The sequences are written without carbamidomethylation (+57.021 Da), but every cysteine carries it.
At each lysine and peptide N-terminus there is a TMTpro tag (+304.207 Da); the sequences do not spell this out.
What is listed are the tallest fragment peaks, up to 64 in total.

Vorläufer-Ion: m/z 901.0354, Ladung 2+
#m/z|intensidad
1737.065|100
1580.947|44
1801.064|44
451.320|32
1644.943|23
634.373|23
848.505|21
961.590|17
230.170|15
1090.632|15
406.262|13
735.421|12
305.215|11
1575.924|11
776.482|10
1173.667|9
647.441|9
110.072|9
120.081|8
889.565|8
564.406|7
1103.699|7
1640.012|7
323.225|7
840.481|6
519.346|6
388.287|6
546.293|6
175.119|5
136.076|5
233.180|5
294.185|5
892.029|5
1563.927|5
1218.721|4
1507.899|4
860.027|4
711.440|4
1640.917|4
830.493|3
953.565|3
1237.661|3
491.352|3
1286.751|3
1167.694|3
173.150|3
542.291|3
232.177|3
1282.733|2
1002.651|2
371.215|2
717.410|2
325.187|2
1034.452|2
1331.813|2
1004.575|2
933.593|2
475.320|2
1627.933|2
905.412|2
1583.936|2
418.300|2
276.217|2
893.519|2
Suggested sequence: TIDTIIEM[Oxidation]IK
Conf.: 99%
Mods: oxidation on M8
Monoisotopic mass: 1800.0564 Da
Precursor mass error: -0.1 ppm
Intensity explained: 49%
Backbone bonds with an ion: 9 of 9
Protein's organism: Python bivittatus
Order not shown by the fragments: none
Fragment matches: y1 at 451.320, y2 at 564.406, y3 at 711.440, y4 at 840.481, y5 at 953.565, y7 at 1167.694, y8 at 1282.733, b1 at 406.262, b2 at 519.346, b3 at 634.373, b4 at 735.421, b5 at 848.505, b6 at 961.590, b7 at 1090.632, b8 at 1237.661, y3-CH4SO at 647.441, y4-CH4SO at 776.482, y5-CH4SO at 889.565, y6-CH4SO at 1002.651, y7-CH4SO at 1103.699, y8-CH4SO at 1218.721, y9-CH4SO at 1331.813, b4-H2O at 717.410, b5-H2O at 830.493, b8-CH4SO at 1173.667, b9-CH4SO at 1286.751, a2 at 491.352, a6 at 933.593, parent-H2O^2 at 892.029, parent at 1801.064, whole tag at 305.215

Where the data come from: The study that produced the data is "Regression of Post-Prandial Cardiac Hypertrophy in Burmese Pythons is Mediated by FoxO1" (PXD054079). Derived from Python bivittatus. Conditions of this sample: material: heart ventricle tissue; mixed: pooled feeding timepoints (TMT multiplex). The protease here was trypsin. The instrument used was Q Exactive HF-X. Fragment m/z values are singly charged equivalents where a charge could be assigned, and as recorded otherwise.